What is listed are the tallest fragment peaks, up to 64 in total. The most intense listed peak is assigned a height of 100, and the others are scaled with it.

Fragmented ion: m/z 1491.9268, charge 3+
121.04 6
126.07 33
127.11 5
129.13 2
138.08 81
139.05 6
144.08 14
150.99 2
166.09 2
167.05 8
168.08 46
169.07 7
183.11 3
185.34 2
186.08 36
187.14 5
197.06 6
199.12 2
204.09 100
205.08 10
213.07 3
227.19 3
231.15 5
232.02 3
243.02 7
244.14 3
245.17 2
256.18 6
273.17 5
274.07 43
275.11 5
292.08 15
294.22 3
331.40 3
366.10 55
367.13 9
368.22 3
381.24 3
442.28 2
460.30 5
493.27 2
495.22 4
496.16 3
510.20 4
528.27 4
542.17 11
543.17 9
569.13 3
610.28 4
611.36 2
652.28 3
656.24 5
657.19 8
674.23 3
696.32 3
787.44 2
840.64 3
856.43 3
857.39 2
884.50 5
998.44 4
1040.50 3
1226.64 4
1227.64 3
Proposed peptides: none found

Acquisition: The sample comes from Homo sapiens. Sample details: material: fresh frozen brain tissue; clinical group: normal brain. The mass spectrometer used for acquisition was Orbitrap Fusion Lumos. Expect fragment mass errors of up to 0.5 m/z.